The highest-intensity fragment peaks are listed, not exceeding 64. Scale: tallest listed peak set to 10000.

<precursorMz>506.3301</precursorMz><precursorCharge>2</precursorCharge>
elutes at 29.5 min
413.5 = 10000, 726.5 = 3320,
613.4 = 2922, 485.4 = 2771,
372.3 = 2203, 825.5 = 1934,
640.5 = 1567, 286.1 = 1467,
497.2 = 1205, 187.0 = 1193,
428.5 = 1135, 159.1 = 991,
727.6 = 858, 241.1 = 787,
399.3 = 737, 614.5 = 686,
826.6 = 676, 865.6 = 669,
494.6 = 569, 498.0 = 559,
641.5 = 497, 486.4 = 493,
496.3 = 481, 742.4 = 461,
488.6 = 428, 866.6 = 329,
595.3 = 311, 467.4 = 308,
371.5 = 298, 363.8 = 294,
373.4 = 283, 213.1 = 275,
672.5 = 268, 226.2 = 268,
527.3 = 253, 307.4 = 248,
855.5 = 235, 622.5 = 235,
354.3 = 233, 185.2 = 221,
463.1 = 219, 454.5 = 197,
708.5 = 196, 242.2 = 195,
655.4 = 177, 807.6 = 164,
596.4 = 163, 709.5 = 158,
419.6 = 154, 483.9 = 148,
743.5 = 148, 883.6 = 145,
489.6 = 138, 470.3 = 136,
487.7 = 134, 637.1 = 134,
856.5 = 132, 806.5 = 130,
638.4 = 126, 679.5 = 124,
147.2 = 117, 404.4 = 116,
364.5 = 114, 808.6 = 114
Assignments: y1 +K = 147.2, y3 +PQ = 372.3, y4 +I = 485.4, y5 +K = 613.4, y5^2 = 307.4, y6 +I = 726.5, y6^2 = 363.8, y7 +V = 825.5, y7^2 = 413.5, b2 +SV = 187.0, b3 +V = 286.1, b4 +I = 399.3, b5 +K = 527.3, b6 +I = 640.5, b8 +PQ = 865.6, y4-H2O = 467.4, b6-H2O = 622.5, a2 = 159.1, p-H2O^2 = 497.2, y3 13C = 373.4, y4 13C = 486.4, y5 13C = 614.5, b6 13C = 641.5, y6 13C = 727.6, y7 13C = 826.6, b8 13C = 866.6
First choice: SVVIKIPQK (prob. 0.99)
Mods: none | Precursor error: -3.1 ppm | Share of listed intensity explained: 78% | Cleavages seen: 6 of 8 | Observed mass: 1010.646 Da

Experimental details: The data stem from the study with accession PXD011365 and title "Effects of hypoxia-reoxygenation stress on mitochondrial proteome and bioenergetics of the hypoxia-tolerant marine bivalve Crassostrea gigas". The sample was sourced from Magallana gigas. The sample: material: gill mitochondria. Enzyme used for proteolysis: trypsin. How were the ions fragmented? By CID. Fragment masses are of low resolution, good to about 0.5 m/z.